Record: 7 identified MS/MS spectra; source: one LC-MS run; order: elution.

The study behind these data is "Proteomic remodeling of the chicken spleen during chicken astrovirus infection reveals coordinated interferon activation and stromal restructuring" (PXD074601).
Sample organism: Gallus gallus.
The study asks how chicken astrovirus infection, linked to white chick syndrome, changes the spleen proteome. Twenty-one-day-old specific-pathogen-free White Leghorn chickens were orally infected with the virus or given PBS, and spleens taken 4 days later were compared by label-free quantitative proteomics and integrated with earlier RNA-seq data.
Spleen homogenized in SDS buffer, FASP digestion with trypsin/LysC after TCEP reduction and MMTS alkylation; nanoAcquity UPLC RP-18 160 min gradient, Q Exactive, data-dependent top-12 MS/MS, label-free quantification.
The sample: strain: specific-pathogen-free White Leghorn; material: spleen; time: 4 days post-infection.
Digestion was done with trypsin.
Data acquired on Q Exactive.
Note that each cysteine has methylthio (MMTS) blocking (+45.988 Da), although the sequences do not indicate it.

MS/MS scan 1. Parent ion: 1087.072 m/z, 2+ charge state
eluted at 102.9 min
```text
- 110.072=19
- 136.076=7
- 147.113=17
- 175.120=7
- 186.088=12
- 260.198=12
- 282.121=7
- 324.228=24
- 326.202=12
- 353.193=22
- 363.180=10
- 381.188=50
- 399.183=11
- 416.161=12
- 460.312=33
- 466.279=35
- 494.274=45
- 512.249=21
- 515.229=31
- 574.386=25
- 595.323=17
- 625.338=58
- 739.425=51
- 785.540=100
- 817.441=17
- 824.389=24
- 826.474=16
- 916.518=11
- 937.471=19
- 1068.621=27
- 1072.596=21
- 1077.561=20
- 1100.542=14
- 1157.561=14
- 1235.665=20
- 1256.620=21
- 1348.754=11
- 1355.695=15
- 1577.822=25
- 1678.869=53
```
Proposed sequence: VGSHITGGDIYGVVNENSLIK picked at isotope +1 (99%)
Bond coverage: 12 of 20
Protein: V-type proton ATPase catalytic subunit A (ATP6V1A, Q90647)
Order not fixed by the main ion series: V1-H4, G7-D9, N15-N17, S18-L19
Fragment ions:
m/z 147.113: y(1)
m/z 260.198: y(2)
m/z 460.312: y(4)
m/z 817.441: y(7)
m/z 916.518: y(8)
m/z 1072.596: y(10)
m/z 1235.665: y(11)
m/z 1348.754: y(12)
m/z 1577.822: y(15)
m/z 1678.869: y(16)
m/z 381.188: b(4)
m/z 494.274: b(5)
m/z 595.323: b(6)
m/z 824.389: b(9)
m/z 937.471: b(10)
m/z 1100.542: b(11)
m/z 1157.561: b(12)
m/z 1256.620: b(13)
m/z 1355.695: b(14)
m/z 363.180: b(4)-18
m/z 353.193: a(4)
m/z 466.279: a(5)
m/z 1077.561: parent-18(2+)
m/z 282.121: internal GSH
m/z 110.072: immonium H
m/z 136.076: immonium Y

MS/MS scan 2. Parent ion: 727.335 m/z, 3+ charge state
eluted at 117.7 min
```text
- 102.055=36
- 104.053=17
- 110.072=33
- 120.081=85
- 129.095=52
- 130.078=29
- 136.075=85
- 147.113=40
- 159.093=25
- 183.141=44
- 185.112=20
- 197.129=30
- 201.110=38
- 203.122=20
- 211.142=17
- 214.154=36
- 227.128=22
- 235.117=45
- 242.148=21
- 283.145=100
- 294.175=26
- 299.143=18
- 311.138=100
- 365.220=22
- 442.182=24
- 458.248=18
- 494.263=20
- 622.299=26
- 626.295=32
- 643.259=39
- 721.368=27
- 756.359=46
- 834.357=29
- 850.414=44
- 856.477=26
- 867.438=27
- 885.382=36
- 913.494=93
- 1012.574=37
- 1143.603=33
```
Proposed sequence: QLPHYVEPSNEELCEAFK picked at isotope +1 (90%)
Bond coverage: 7 of 17
Order not fixed by the main ion series: Q1-L2, P3-E7, P8-E11, E12-L13, A16-F17
Fragment ions:
m/z 147.113: y(1)
m/z 365.220: y(3)
m/z 494.263: y(4)
m/z 643.259: y(5)
m/z 885.382: y(7)
m/z 242.148: b(2)
m/z 867.438: b(7)
m/z 458.248: b(4)-18
m/z 622.299: b(5)-17
m/z 721.368: b(6)-17
m/z 850.414: b(7)-17
m/z 834.357: b(14)-18(2+)
m/z 214.154: a(2)
m/z 626.295: internal PHYVE
m/z 102.055: immonium E
m/z 110.072: immonium H
m/z 120.081: immonium F
m/z 136.075: immonium Y

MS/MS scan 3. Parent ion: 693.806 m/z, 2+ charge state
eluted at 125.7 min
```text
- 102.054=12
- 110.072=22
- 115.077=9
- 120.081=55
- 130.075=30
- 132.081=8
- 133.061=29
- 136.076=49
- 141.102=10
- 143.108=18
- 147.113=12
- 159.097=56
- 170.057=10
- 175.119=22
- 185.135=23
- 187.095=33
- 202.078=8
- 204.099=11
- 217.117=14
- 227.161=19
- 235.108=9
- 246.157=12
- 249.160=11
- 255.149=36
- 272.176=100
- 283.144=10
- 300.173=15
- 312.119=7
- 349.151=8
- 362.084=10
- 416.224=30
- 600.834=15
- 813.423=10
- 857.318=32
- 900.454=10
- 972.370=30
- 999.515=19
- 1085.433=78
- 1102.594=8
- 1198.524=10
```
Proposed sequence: WILDCYEGPSR picked at isotope +2 (99%)
Bond coverage: 6 of 10
Protein: WDFY family member 4 (WDFY4, A0A8V0Z5Y1)
Order not fixed by the main ion series: C5-E7, G8-S10
Fragment ions:
m/z 175.119: y(1)
m/z 416.224: y(4)
m/z 857.318: y(7)
m/z 972.370: y(8)
m/z 1085.433: y(9)
m/z 1198.524: y(10)
m/z 300.173: b(2)
m/z 272.176: a(2)
m/z 102.054: immonium E
m/z 136.076: immonium Y

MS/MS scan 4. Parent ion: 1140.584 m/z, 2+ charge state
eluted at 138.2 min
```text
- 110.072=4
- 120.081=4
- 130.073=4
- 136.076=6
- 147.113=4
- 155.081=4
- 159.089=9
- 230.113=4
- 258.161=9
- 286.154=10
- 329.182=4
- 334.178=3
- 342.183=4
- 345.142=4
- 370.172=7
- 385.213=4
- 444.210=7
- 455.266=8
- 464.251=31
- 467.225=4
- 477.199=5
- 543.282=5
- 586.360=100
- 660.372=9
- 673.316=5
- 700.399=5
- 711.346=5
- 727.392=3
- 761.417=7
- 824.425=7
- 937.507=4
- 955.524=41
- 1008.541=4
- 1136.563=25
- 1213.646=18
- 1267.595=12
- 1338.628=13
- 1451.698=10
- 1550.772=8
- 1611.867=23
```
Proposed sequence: WVDTQVVLAMPYDTPVPGYK picked at isotope +1 (90%)
Bond coverage: 10 of 19
Order not fixed by the main ion series: W1-V2, D3-V6, P11-D13, P15-V16, P17-Y19
Fragment ions:
m/z 147.113: y(1)
m/z 464.251: y(4)
m/z 660.372: y(6)
m/z 761.417: y(7)
m/z 1136.563: y(10)
m/z 1267.595: y(11)
m/z 1338.628: y(12)
m/z 1451.698: y(13)
m/z 1550.772: y(14)
m/z 286.154: b(2)
m/z 711.346: b(6)-18
m/z 258.161: a(2)
m/z 329.182: internal TQV
m/z 345.142: internal DTQ
m/z 444.210: internal VDTQ
m/z 477.199: internal PYDT
m/z 673.316: internal PYDTPV
m/z 136.076: immonium Y
m/z 159.089: immonium W

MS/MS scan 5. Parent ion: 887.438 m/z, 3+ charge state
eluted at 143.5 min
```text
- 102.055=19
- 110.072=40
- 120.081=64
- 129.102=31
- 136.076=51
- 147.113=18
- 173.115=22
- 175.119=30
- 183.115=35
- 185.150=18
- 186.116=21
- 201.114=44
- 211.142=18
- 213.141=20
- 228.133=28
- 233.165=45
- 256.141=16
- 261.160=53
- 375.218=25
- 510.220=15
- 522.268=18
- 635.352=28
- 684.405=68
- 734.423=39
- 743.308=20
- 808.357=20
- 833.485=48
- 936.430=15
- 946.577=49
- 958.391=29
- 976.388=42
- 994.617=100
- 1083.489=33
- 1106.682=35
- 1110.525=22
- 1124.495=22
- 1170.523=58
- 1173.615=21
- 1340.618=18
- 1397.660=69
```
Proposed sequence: IYSHDGTDSPPEADEVIVVLNNFK picked at isotope +1 (90%)
Bond coverage: 9 of 23
Protein: UDP-glucose ceramide glucosyltransferase-like 1 (UGGT1, A0A8V1A016)
Order not fixed by the main ion series: I1-S9, E12-D14, E15-V16, N21-F23
Fragment ions:
m/z 147.113: y(1)
m/z 522.268: y(4)
m/z 635.352: y(5)
m/z 734.423: y(6)
m/z 833.485: y(7)
m/z 946.577: y(8)
m/z 976.388: b(9)
m/z 1170.523: b(11)
m/z 743.308: b(14)(2+)
m/z 129.102: y(1)-18
m/z 958.391: b(9)-18
m/z 510.220: internal PPEAD
m/z 102.055: immonium E
m/z 110.072: immonium H
m/z 120.081: immonium F
m/z 136.076: immonium Y

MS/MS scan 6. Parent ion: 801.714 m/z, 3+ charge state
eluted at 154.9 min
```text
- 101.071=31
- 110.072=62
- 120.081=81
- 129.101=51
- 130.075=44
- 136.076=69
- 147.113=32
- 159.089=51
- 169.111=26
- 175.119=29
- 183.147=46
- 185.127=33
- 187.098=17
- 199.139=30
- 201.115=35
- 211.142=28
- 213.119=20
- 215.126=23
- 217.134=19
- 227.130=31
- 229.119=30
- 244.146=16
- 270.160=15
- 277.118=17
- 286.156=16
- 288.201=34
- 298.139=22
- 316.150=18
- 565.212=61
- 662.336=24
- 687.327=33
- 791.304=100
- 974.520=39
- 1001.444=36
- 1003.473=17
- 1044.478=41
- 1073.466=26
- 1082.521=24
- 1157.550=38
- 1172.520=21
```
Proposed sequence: VYGEMLHVDIPFPIPEPDGCK picked at isotope +1 (90%)
Bond coverage: 6 of 20
Protein: NPC intracellular cholesterol transporter 2 (NPC2, Q5ZJS7)
Order not fixed by the main ion series: V1-D9, P11-F12, P13-I14, P15-E16, P17-C20
Fragment ions:
m/z 147.113: y(1)
m/z 565.212: y(5)
m/z 791.304: y(7)
m/z 1001.444: y(9)
m/z 1044.478: b(9)
m/z 1157.550: b(10)
m/z 129.101: y(1)-18
m/z 110.072: immonium H
m/z 120.081: immonium F
m/z 136.076: immonium Y

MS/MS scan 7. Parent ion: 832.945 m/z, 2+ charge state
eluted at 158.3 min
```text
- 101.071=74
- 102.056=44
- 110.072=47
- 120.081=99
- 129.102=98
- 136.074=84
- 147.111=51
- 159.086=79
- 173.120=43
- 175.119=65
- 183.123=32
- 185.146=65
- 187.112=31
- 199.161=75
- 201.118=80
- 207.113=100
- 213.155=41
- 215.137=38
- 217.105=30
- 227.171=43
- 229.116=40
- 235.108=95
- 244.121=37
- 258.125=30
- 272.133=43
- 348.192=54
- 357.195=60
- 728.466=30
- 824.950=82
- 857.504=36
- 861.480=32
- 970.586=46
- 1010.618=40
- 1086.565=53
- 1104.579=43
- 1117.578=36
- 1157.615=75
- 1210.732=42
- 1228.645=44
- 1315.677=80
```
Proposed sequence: SFLSAANDEILDVIR picked at isotope +2 (99%)
Bond coverage: 8 of 14
Protein: Bromodomain PHD finger transcription factor (BPTF, A0A8V1AHH6)
Order not fixed by the main ion series: S1-F2, N7-D8, I10-I14
Fragment ions:
m/z 175.119: y(1)
m/z 728.466: y(6)
m/z 857.504: y(7)
m/z 1086.565: y(9)
m/z 1157.615: y(10)
m/z 1228.645: y(11)
m/z 1315.677: y(12)
m/z 235.108: b(2)
m/z 348.192: b(3)
m/z 207.113: a(2)
m/z 102.056: immonium E
m/z 120.081: immonium F